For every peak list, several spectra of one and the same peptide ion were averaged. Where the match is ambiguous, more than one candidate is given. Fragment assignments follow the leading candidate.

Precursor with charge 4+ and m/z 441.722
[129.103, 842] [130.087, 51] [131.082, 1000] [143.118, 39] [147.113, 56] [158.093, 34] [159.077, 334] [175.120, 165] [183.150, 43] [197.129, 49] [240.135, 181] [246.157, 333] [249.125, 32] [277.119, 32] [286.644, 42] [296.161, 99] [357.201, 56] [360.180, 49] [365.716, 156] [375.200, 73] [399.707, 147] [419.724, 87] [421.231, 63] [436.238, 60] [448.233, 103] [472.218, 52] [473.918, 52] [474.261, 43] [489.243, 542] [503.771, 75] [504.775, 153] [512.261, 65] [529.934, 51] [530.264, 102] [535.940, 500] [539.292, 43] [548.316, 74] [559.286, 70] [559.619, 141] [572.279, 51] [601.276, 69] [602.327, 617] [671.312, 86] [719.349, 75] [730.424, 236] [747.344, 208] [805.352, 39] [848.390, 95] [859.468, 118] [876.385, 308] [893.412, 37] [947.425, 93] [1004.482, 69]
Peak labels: 175.12 = y1 +R; 246.16 = y2 +A; 375.20 = y3 +E; 489.24 = y4 +N; 602.33 = y5 +I; 730.42 = y6 +K; 365.72 = y6^2; 859.47 = y7 +E; 503.77 = y8^2 +F; 539.29 = y9^2 +A; 473.92 = y12^3 +RDA; 512.26 = y13^3 +D; 535.94 = y14^3 +A; 559.62 = y15^3 +A; 159.08 = b2 +SA; 158.09 = y1-NH3; 472.22 = y4-NH3; 421.23 = y7-H2O^2; 131.08 = a2; 249.13 = int(FE-CO); 277.12 = int(FE)
Candidate sequences:
1) SAADRDAAFEKINEAR (secure)
Calculated mass: 1762.8598 Da
Explained intensity: 57%
Cleavages seen: 13 of 15
Species: Escherichia coli
Residues whose order the peaks leave open: R5-A7

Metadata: Source organism: Escherichia coli. Precursor fragmentation: HCD.